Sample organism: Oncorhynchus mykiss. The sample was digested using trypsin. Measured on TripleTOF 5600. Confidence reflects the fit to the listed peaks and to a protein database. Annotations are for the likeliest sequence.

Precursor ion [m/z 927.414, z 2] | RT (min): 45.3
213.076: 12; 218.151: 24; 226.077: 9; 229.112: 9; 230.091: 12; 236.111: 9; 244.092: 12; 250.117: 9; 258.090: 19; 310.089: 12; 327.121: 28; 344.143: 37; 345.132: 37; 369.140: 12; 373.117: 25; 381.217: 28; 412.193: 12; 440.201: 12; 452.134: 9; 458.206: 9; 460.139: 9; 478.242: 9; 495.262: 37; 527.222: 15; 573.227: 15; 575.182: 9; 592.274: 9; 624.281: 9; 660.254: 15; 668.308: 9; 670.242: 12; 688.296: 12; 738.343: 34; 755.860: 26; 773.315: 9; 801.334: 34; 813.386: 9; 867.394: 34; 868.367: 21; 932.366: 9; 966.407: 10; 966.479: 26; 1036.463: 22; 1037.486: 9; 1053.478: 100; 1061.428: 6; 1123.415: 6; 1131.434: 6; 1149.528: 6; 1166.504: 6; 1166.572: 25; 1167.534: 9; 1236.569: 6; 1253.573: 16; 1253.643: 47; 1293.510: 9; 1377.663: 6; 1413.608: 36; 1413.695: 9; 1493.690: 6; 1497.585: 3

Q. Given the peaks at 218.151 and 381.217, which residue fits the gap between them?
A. Difference 163.066, in line with tyrosine (Y) (residue mass 163.063).

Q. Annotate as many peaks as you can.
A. y2+ 218.151 | y3+ 381.217 | y4+ 495.262 | y6+ 738.343 | y7+ 867.394 | y9+ 1053.478 | y10+ 1166.572 | y12+ 1413.608 | y13++ 755.860 | b3+ 344.143 | b7+ 801.334 | y9-NH3+ 1036.463 | y10-NH3+ 1149.528 | y11-NH3+ 1236.569 | b6-H2O+ 670.242 | internal-EN 244.092 | internal-PC[Carbamidomethyl] 258.090 | internal-DPC[Carbamidomethyl] 373.117 | internal-PC[Carbamidomethyl]SL 458.206

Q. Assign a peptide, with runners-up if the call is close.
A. {"LDDPC[Carbamidomethyl]SLSVENENYAK": "99%"}

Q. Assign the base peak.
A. m/z 1053.478 represents y9+, namely the last 9 residues (SVENENYAK), charge 1+.

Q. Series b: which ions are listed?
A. b3 and b7.